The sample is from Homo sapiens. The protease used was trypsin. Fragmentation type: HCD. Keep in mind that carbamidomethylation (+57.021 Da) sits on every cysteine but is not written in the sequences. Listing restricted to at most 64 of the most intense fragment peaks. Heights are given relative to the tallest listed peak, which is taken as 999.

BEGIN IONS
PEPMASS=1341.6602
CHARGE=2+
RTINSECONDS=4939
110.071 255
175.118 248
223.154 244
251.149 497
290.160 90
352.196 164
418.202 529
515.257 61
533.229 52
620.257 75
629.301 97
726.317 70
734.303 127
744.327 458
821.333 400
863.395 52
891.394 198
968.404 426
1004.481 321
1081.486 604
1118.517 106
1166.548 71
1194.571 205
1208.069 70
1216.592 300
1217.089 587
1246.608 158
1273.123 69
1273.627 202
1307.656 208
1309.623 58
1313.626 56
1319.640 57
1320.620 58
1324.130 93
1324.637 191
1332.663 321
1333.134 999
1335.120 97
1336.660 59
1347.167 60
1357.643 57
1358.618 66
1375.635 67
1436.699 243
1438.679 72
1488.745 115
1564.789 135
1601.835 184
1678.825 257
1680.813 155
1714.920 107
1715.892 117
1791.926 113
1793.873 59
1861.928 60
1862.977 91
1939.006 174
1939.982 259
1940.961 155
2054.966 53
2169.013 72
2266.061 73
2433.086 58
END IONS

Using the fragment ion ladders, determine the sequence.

The precursor ion (m/z 1341.6602, charge 2+) has a neutral mass of 2681.306 Da.

y-ion ladder, read starting at the C-terminus, from H2O plus a proton (19.018):
y1 175.118: +156.100 = R
y3 418.202: +243.084 = a gap (could be D + Q, or E + N, or G + W, in either order)
y4 533.229: +115.027 = D
y5 620.257: +87.028 = S
y6 734.303: +114.046 = N
y7 821.333: +87.030 = S
y8 968.404: +147.071 = F
y9 1081.486: +113.082 = L/I
y10 1194.571: +113.085 = L/I
y11 1307.656: +113.085 = L/I
y12 1436.699: +129.043 = E
y13 1564.789: +128.090 = K
y14 1678.825: +114.036 = N
y15 1791.926: +113.101 = L/I
y16 1939.006: +147.080 = F
Beyond the last y ion, up to the whole peptide (MH+): 743.31 = an unread stretch

b ladder, read from the N-terminal end, beginning with a proton (1.007):
b2 251.149: +250.142 = a gap (could be H + L/I, in either order)
b3 352.196: +101.047 = T
b4 515.257: +163.061 = Y
b5 629.301: +114.044 = N
b6 744.327: +115.026 = D
b7 891.394: +147.067 = F
b8 1004.481: +113.087 = L/I
b9 1118.517: +114.036 = N
b10 1246.608: +128.091 = K
b12 1488.745: +242.137 = a gap (could be E + L/I, or K + N, in either order)
b13 1601.835: +113.090 = L/I
b14 1714.920: +113.085 = L/I

What the steps support is [250.142 Da]TYNDFLNKELLLFSNSD[243.084 Da]R; they leave the rest open. Leu and Ile weigh the same, so both are written L.

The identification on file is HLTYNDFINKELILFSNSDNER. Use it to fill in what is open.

- HL: calculated 250.143, observed 250.142
- NE: calculated 243.086, observed 243.084
Whole peptide: calculated 2681.309 Da, measured 2681.306.

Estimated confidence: 0.99
Peak labels: y1+ (175.118), y3+ (418.202), y4+ (533.229), y5+ (620.257), y6+ (734.303), y7+ (821.333), y8+ (968.404), y9+ (1081.486), y10+ (1194.571), y11+ (1307.656), y12+ (1436.699), y13+ (1564.789), y14+ (1678.825), y15+ (1791.926), y16+ (1939.006), y20++ (1216.592), y21++ (1273.123), b2+ (251.149), b3+ (352.196), b4+ (515.257), b5+ (629.301), b6+ (744.327), b7+ (891.394), b8+ (1004.481), b9+ (1118.517), b10+ (1246.608), b12+ (1488.745), b13+ (1601.835), b14+ (1714.920), y20-NH3++ (1208.069), b6-H2O+ (726.317), b11-H2O+ (1357.643), b11-NH3+ (1358.618), a2+ (223.154), a7+ (863.395), p-H2O++ (1332.663), p-NH3++ (1333.134), immonium H (110.071), y20++ isotope (1217.089), y21++ isotope (1273.627)